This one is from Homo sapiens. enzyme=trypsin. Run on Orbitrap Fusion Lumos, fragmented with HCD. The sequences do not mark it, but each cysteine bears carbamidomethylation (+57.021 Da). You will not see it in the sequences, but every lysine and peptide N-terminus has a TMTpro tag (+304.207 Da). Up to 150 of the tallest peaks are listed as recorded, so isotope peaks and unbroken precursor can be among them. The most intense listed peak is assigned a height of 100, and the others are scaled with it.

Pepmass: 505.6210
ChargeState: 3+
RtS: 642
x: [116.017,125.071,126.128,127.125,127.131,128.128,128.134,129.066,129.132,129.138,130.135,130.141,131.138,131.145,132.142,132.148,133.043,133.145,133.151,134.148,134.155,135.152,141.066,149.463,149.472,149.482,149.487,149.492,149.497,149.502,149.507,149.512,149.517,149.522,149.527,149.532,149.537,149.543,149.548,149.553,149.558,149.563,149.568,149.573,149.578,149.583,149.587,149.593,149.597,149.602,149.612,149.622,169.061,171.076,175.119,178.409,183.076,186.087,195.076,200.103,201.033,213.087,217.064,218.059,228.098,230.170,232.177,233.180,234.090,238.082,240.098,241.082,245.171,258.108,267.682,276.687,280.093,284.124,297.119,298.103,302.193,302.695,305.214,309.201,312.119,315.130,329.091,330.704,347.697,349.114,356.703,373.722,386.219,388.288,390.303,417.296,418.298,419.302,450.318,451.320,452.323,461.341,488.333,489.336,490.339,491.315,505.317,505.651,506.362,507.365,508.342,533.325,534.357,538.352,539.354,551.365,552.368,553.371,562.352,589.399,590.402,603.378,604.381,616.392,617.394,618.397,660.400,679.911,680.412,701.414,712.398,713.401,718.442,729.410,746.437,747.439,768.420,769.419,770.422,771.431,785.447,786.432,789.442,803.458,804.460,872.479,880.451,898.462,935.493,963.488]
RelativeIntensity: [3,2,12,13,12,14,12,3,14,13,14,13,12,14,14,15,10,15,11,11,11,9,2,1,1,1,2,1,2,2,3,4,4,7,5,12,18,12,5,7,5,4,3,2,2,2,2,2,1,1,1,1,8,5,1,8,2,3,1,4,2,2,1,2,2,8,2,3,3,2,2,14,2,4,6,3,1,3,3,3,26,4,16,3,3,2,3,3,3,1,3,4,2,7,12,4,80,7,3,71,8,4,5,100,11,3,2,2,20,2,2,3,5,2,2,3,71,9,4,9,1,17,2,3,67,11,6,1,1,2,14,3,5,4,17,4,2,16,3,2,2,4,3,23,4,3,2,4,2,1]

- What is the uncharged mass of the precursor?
  Subtract 1.00728 from the m/z and multiply the result by 3: 1513.841 Da.

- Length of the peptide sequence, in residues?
  Residues: 8.

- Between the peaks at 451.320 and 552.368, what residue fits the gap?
  Gap 101.048: threonine (T), residue mass 101.048.

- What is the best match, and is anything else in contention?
  LAQEGCTK
Estimated confidence: 99%

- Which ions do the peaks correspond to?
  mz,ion
489.34,b2
418.30,b1
451.32,y1
552.37,y2
617.39,b3
803.46,b5
746.44,b4
769.42,y4
305.21,whole tag
133.15,tag reporter
132.15,tag reporter
132.14,tag reporter
712.40,y3
128.13,tag reporter
130.14,tag reporter
129.13,tag reporter
131.15,tag reporter
127.13,tag reporter
130.14,tag reporter
129.14,tag reporter
390.30,a1
131.14,tag reporter
128.13,tag reporter
127.13,tag reporter
126.13,tag reporter
134.16,tag reporter
133.15,tag reporter
134.15,tag reporter
618.40,b3 13C
490.34,b2 13C
133.04,imm(C(cam))
135.15,tag reporter
553.37,y2 13C
589.40,a3
452.32,y1 13C
419.30,b1 13C
267.68,y2-H2O++
534.36,y2-H2O
718.44,a4
786.43,b5-NH3
804.46,b5 13C
461.34,a2
729.41,b4-NH3
898.46,y5
747.44,b4 13C
258.11,int(QE)
200.10,int(AQ)
276.69,y2++
713.40,y3 13C
770.42,y4 13C
297.12,int(QEG-H2O)
356.70,y3++
347.70,y3-H2O++
880.45,y5-H2O
771.43,y4 13C2
785.45,b5-H2O
935.49,a6
240.10,int(QE-H2O)
218.06,int(GC)
315.13,int(QEG)
963.49,b6
590.40,a3 13C

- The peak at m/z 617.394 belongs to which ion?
  m/z 617.394 is identified as b3, representing the first 3 residues (LAQ), charge 1+.

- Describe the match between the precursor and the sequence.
  The calculated m/z comes out at 505.6213, for an error of -0.5 ppm.

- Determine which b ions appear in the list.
  b1, b2, b3, b4, b5 and b6.